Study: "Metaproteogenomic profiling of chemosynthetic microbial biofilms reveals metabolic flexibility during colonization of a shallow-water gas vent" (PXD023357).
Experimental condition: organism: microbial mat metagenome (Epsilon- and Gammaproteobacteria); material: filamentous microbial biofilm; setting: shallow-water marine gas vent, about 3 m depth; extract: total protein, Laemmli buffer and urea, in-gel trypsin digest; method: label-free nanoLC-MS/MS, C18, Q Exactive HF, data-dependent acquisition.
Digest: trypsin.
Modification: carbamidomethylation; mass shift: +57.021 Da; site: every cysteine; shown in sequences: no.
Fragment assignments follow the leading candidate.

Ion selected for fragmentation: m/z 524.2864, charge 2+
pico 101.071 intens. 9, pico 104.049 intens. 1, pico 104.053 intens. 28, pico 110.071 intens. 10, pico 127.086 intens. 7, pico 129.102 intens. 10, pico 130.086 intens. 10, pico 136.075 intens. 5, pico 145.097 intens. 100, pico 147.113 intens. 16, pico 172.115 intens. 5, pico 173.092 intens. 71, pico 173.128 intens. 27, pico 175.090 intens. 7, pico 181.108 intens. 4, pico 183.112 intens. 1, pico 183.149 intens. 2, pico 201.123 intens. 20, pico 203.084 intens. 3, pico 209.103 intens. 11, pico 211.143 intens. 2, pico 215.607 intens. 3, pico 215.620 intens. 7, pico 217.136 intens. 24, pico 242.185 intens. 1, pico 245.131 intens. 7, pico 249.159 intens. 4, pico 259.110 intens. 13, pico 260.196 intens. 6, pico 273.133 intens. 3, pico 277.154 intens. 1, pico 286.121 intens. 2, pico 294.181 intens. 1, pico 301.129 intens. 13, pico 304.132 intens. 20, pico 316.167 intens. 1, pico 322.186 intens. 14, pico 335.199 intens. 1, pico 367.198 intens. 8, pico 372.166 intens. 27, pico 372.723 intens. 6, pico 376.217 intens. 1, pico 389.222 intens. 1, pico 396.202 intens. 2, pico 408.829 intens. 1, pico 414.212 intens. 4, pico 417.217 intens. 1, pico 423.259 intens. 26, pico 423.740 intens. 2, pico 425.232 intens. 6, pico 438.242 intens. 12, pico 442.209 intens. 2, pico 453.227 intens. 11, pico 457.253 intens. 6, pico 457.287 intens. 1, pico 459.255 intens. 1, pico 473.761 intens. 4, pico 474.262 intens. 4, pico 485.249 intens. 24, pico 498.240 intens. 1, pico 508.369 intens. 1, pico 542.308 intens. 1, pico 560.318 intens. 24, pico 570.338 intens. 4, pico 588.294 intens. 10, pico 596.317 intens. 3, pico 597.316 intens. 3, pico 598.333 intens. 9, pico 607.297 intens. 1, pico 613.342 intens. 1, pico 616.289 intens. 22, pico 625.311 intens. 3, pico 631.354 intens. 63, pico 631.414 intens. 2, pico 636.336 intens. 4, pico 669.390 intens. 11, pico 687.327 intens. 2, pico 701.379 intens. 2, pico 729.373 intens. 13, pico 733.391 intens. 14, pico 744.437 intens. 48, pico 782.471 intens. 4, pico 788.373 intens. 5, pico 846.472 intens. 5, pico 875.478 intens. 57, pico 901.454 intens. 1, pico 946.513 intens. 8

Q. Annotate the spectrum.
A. 104.053 (Imm-M) | 110.071 (Imm-H) | 129.102 (y(1)-H2O) | 130.086 (y(1)-NH3) | 136.075 (Imm-Y) | 145.097 (a(2)) | 147.113 (y(1)) | 173.092 (b(2)) | 181.108 (internal HA-CO) | 209.103 (internal HA) | 217.136 (internal ML-CO) | 242.185 (y(2)-H2O) | 245.131 (internal ML) | 249.159 (internal LY-CO) | 260.196 (y(2)) | 273.133 (internal YH-CO) | 277.154 (internal LY) | 286.121 (b(3)-H2O) | 301.129 (internal YH) | 304.132 (b(3)) | 322.186 (internal HAL) | 372.166 (internal YHA) | 372.723 (y(6)²⁺) | 389.222 (a(4)) | 414.212 (internal LYH) | 417.217 (b(4)) | 438.242 (y(7)²⁺) | 485.249 (internal LYHA) | 631.354 (y(5)) | 744.437 (y(6)) | 788.373 (b(7)) | 875.478 (y(7)) | 901.454 (b(8))

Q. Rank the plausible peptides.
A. ATMLYHALK
How sure: highly likely, 90%
Not ruled out: TAMLYHALK, less likely, 10%
Two adjacent residues could be the other way round.

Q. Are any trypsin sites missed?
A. No.

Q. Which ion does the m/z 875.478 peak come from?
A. At m/z 875.478: y(7), corresponding to the last 7 residues (MLYHALK), charge 1+.

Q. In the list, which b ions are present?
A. b2, b3, b4, b7 and b8.

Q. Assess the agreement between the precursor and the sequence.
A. theoretical_mz=524.2864; error=0.0 ppm.